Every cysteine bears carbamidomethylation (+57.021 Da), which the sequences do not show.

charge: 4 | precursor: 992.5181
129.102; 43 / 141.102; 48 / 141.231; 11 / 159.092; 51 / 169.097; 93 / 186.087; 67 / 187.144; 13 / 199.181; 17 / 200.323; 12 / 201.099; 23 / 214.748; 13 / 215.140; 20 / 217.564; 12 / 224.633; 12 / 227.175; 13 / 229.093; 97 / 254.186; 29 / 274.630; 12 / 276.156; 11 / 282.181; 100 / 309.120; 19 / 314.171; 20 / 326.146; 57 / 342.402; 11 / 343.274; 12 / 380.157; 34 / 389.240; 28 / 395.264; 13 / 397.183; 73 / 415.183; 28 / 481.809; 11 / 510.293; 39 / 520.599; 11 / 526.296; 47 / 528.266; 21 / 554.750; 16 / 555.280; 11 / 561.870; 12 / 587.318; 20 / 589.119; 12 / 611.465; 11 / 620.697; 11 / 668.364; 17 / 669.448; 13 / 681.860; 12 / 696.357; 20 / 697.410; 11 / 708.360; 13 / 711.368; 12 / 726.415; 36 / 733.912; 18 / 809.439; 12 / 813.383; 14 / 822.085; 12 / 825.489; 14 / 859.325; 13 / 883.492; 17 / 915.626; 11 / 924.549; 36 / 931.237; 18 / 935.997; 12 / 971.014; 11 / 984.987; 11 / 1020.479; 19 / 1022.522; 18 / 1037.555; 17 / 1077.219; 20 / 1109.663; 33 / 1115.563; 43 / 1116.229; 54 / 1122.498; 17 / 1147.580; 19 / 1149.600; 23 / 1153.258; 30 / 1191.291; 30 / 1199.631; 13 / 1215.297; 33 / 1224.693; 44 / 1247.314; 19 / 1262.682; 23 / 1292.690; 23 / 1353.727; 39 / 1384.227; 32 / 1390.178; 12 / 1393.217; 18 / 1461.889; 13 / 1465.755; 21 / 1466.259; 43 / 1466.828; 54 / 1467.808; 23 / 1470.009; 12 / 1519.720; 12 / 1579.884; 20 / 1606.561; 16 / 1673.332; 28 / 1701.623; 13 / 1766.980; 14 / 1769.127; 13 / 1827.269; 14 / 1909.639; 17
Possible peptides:
* [Carbamyl]-GQPAIIDGELYNEVKVEESSWLIEDGKVVTVHLEK (almost certain)
Mods: carbamylation on the N-terminus | Matched intensity: 49% | Protein: Nuclear migration protein nudC (NUDC, Q9Y266) | Neutral mass: 3966.043 Da
Matched peaks: {"y1-H2O": 129.102, "Imm-W": 159.092, "a2": 201.099, "b2": 229.093, "y2": 276.156, "internal-PAI": 282.181, "b3-NH3": 309.120, "b3": 326.146, "b4-NH3": 380.157, "y3": 389.240, "internal-PAII": 395.264, "b4": 397.183, "internal-IDGE": 415.183, "internal-PAIID": 510.293, "y4": 526.296, "y12-H2O^2+": 668.364, "y6": 726.415, "y13^2+": 733.912, "y7": 825.489, "y15^2+": 883.492, "y8": 924.549, "y28^3+": 1077.219, "y10": 1109.663, "y29^3+": 1115.563, "y30^3+": 1153.258, "y11": 1224.693, "y22^2+": 1262.682, "y12": 1353.727, "y24^2+": 1384.227, "y25^2+": 1465.755, "y25^2+ iso1": 1466.259, "y13": 1466.828, "y14": 1579.884}

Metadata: Sample from Homo sapiens. Sample details: clinical group: histologically normal; time: fetal; material: testis; extract: basic reversed-phase peptide fractionation; method: basic reversed-phase fractionation, LTQ Orbitrap Elite; fraction: 05. Proteins were proteolysed with trypsin. MS/MS fragmentation: HCD.